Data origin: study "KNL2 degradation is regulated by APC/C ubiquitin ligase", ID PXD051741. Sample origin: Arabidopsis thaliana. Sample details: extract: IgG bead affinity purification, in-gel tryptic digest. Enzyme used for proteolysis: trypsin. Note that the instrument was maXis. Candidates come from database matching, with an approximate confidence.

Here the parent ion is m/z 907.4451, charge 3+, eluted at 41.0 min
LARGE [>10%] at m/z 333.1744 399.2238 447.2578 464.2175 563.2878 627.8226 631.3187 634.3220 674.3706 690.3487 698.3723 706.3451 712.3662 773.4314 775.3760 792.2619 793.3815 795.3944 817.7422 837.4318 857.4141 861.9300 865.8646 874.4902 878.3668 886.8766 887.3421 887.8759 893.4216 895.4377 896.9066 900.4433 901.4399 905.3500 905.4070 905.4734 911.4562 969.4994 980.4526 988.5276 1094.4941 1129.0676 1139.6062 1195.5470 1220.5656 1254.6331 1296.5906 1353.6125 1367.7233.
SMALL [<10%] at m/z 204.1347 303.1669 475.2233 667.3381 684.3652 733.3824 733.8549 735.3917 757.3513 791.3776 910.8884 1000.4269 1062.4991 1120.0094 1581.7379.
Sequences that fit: {"SSKPAGNDVIGIDLGTTNSC[Carbamidomethyl]VAVMEGK": "99%"}
Modifications: carbamidomethylation on C20
Share of listed intensity explained: 37%
Bond coverage: 17 of 26
Ion assignments:
y2: 204.1347
b3: 303.1669
y3: 333.1744
int(IGID): 399.2238
y4: 464.2175
y5: 563.2878
b13++: 627.8226
y6: 634.3220
b14++: 684.3652
y7: 733.3824
y14++: 733.8549
b8: 757.3513
y15++: 791.3776
b18-H2O++: 861.9300
y8: 893.4216
precursor-H2O+++: 901.4399
b10: 969.4994
y9: 980.4526
y10: 1094.4941
b23++: 1129.0676
b12: 1139.6062
y11: 1195.5470
b13: 1254.6331
y12: 1296.5906
y13: 1353.6125
b14: 1367.7233
y15: 1581.7379